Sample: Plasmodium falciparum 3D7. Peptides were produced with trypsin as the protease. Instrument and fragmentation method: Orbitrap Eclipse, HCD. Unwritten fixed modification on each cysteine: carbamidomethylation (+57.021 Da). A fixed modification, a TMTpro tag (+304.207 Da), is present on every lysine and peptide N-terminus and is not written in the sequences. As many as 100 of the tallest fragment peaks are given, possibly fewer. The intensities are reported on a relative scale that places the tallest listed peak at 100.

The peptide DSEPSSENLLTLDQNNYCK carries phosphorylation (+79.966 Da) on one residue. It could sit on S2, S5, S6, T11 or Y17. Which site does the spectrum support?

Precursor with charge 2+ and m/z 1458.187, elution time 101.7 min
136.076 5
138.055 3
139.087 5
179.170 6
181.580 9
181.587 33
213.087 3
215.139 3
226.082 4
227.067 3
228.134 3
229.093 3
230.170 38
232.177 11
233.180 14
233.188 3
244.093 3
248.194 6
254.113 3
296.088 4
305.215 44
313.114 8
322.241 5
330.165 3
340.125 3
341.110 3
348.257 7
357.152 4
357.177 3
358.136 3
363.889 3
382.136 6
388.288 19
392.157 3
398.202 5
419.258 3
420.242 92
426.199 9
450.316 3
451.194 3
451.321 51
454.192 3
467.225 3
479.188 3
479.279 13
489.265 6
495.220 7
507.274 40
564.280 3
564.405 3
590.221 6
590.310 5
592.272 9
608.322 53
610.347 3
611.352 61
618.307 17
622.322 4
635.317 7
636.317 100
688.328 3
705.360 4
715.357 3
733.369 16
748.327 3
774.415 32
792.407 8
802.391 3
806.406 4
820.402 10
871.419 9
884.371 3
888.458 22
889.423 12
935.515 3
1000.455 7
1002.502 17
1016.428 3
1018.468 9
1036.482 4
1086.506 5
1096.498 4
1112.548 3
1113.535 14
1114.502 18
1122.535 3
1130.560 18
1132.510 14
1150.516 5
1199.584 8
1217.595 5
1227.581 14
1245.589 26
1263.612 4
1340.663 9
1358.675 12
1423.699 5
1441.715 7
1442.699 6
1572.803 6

b7 at 1036.482, b8 at 1150.516 and b9 at 1263.612 can be explained by T11 but not by S6. With the modification on T11 there is a fit to b5 at 820.402, b8 at 1150.516 and b9 at 1263.612; with it on S5 there is not. What is seen for y3 at 774.415, y4 at 888.458 and y6 at 1130.560 fits T11 and does not fit Y17. Site = T11; peptide = DSEPSSENLLT(ph)LDQNNYCK.

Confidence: good
Peak assignments:
636.317	b3
420.242	b1
611.352	y2
608.322	a3
451.321	y1
305.215	whole tag
507.274	b2
774.415	y3
1245.589	y7
888.458	y4
1130.560	y6
618.307	b3-H2O
1002.502	y5
733.369	b4
1113.535	y6-NH3
1132.510	b8-H2O
1227.581	y7-H2O
479.279	a2
889.423	b6-H2O
1358.675	y8
820.402	b5
1340.663	y8-H2O
1018.468	b7-H2O
792.407	a5
1199.584	y18-H3PO4²⁺
1441.715	y9-H3PO4
1572.803	b12-H3PO4
489.265	b2-H2O
1150.516	b8
136.076	imm. Y
1263.612	b9
226.082	int. EN-H2O
357.152	int. QNN
1036.482	b7
358.136	int. DQN
802.391	b5-H2O
392.157	int. NNY
229.093	int. NN
228.134	int. NL
357.177	int. ENL
715.357	b4-H2O
244.093	int. EN